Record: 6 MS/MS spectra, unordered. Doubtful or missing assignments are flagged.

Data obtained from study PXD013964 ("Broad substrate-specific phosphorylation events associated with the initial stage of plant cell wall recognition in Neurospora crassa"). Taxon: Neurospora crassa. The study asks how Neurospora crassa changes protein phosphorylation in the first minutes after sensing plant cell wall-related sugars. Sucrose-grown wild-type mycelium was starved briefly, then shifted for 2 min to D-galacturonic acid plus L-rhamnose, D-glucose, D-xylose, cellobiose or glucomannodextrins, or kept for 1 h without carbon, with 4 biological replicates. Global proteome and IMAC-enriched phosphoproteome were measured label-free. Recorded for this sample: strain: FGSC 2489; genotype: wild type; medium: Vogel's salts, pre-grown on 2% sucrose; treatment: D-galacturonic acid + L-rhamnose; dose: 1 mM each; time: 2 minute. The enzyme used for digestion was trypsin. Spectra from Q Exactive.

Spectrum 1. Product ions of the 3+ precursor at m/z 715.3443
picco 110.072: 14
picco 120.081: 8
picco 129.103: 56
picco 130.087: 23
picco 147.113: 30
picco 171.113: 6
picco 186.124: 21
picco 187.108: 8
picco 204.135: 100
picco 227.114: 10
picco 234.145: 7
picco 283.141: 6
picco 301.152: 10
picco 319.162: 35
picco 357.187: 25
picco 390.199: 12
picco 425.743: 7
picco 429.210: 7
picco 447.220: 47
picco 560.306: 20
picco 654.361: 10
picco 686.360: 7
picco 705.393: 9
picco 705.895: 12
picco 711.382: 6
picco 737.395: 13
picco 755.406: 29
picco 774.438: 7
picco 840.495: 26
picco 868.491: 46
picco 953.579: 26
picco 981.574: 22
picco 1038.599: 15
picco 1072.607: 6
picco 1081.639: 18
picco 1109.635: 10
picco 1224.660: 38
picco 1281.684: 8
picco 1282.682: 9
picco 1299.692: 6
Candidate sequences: unidentified

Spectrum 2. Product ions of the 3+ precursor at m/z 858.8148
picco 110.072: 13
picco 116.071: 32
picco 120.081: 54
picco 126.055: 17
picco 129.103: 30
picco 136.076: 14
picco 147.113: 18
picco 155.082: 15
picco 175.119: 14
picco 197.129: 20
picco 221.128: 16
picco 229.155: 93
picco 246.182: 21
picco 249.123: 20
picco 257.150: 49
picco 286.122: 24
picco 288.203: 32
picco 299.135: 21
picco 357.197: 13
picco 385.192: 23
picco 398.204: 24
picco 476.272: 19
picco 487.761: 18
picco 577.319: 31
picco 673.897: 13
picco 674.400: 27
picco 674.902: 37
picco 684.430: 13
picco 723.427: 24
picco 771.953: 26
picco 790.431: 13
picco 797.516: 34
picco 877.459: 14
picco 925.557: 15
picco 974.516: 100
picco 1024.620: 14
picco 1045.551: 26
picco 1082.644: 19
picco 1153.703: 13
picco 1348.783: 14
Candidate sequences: unassigned

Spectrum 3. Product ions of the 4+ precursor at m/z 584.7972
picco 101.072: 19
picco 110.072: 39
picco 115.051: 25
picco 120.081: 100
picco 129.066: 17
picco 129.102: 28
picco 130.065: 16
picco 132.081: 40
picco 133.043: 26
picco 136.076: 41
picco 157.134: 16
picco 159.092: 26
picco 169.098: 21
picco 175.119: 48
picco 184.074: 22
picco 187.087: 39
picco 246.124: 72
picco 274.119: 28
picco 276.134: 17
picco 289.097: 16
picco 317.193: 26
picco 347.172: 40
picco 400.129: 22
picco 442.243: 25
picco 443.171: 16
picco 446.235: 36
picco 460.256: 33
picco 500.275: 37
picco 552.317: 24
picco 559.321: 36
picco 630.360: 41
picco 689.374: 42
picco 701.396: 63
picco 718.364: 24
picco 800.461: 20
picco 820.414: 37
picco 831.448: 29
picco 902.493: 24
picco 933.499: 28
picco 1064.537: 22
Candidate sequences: unknown

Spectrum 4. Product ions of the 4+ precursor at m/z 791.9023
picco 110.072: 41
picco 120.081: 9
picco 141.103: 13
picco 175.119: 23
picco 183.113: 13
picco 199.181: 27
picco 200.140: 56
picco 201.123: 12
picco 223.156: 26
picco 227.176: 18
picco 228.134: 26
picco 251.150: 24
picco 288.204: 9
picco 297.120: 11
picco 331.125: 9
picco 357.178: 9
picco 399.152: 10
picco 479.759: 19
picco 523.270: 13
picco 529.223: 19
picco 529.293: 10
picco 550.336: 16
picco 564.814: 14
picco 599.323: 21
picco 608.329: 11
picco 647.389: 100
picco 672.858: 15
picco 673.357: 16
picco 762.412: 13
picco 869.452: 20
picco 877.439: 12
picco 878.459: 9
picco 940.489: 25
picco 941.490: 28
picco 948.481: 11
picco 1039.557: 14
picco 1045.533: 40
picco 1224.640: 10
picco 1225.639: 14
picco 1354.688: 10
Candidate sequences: no peptide assigned

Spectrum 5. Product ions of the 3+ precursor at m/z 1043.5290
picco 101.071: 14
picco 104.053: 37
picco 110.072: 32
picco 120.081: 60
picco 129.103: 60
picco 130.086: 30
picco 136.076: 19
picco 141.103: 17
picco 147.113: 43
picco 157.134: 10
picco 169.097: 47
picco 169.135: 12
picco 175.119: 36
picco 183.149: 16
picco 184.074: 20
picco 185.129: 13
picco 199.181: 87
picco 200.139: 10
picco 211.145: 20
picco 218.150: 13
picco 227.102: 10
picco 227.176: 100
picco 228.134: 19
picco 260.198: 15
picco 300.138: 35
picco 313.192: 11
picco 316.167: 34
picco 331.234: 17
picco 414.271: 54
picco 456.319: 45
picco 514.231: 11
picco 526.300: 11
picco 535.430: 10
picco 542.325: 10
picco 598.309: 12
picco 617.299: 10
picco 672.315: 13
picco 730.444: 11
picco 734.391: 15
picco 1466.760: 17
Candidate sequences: {"ILMPAFGPMAIQNMFPEMHEIASQLALK": "90%"}
Ion assignments:
101.071 → imm Q
104.053 → imm M
110.072 → imm H
120.081 → imm F
129.103 → y1-H2O
130.086 → y1-NH3
141.103 → internal-PA-CO
147.113 → y1
157.134 → internal-AI-CO
169.097 → internal-PA
185.129 → internal-AI
199.181 → a2
227.102 → internal-PE
227.176 → b2
260.198 → y2
300.138 → internal-MPA
316.167 → internal-PAF
331.234 → y3
526.300 → b5
730.444 → y7
1466.760 → y13

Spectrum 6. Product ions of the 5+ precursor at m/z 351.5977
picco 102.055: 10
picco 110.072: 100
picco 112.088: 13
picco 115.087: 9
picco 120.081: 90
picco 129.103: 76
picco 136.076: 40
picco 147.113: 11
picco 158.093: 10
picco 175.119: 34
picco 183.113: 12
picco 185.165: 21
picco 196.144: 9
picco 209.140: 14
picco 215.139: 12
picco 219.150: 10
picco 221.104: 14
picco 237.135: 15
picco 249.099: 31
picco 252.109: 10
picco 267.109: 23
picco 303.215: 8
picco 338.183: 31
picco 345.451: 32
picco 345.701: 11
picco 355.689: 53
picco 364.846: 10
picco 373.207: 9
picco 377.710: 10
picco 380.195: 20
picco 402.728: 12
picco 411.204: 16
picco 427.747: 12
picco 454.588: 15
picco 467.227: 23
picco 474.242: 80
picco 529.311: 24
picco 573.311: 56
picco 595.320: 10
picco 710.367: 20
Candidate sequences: {"GGRLPQPHERPPREK": "60%"}
Ion assignments:
102.055 → imm E
110.072 → imm H
112.088 → imm R-NH3
129.103 → y1-H2O
147.113 → y1
529.311 → y4
573.311 → y9(2+)